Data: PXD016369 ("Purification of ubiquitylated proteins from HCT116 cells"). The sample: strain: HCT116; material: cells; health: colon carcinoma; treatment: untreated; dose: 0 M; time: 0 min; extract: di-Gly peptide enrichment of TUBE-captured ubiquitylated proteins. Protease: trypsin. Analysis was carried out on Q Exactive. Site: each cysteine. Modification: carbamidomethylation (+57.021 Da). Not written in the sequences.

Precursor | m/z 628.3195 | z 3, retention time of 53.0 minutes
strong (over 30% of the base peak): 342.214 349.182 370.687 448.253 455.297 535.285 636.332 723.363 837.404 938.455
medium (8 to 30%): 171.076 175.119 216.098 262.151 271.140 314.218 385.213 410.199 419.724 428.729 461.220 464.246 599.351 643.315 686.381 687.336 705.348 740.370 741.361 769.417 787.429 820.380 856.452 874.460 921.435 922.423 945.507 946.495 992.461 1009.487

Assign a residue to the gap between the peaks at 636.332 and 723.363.
The residue matching the gap of 87.031 is serine (S), residue mass 87.032.

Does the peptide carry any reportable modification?
Yes, a diglycine remnant of ubiquitin on K1.

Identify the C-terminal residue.
R, arginine.

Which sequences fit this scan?
K(gg)VLGSSTSATNSTSVSSR, probability 99%

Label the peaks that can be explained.
175.119 y1, 216.098 internal TN, 262.151 y2, 314.218 a2, 342.214 b2, 349.182 y3, 385.213 b7-H2O++, 410.199 y8-H2O++, 428.729 b8-H2O++, 448.253 y4, 455.297 b3, 461.220 y9-NH3++, 464.246 b9-H2O++, 535.285 y5, 599.351 b5, 636.332 y6, 686.381 b6, 705.348 y7-H2O, 723.363 y7, 769.417 b7-H2O, 787.429 b7, 820.380 y8-NH3, 837.404 y8, 856.452 b8-H2O, 874.460 b8, 921.435 y9-NH3, 938.455 y9, 945.507 b9, 992.461 y10-NH3, 1009.487 y10

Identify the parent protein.
PCNA-associated factor (PCLAF, Q15004), residues 24 to 41.